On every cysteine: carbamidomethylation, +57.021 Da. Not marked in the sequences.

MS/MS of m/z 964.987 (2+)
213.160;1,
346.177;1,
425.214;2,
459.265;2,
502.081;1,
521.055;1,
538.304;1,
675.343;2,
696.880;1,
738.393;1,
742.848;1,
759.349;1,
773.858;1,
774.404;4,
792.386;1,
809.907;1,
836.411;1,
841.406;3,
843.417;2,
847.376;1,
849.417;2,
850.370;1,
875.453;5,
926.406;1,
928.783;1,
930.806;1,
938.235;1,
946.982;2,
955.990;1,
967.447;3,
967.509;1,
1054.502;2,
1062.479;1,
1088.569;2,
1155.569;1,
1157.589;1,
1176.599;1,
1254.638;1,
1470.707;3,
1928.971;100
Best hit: K[hydroxyisobutyryl]MISEVTGGVSDTISYR
P(correct): 90%
Modified residues: hydroxyisobutyrylation on K1
Chemical formula: C82H137N21O30S
Calculated monoisotopic mass: 1927.9561 Da
Matched intensity: 82%
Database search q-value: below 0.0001
Protein match: Allograft inflammatory factor 1-like (Aif1l, Q9EQX4)
Residues: 90-106
Stretches of unproven order: K1-M2, S4-E5, G8-V10, S11-T13, S15-R17
Annotation: b2 346.177, y3 425.214, b3 459.265, y4 538.304, b5 675.343, b6 774.404, y15^2 792.386, y7 841.406, y16-NH3^2 849.417, b7 875.453, prec-H2O^2 955.990, y10 1054.502, b10 1088.569, y11 1155.569, b11-H2O 1157.589, y12 1254.638, y14 1470.707, prec 1928.971

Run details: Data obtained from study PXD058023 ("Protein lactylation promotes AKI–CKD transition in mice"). Source species: Mus musculus. Conditions of this sample: material: kidney. The peptides result from digestion with trypsin. Spectra from timsTOF Pro. Fragment m/z values are singly charged equivalents where a charge could be assigned, and as recorded otherwise.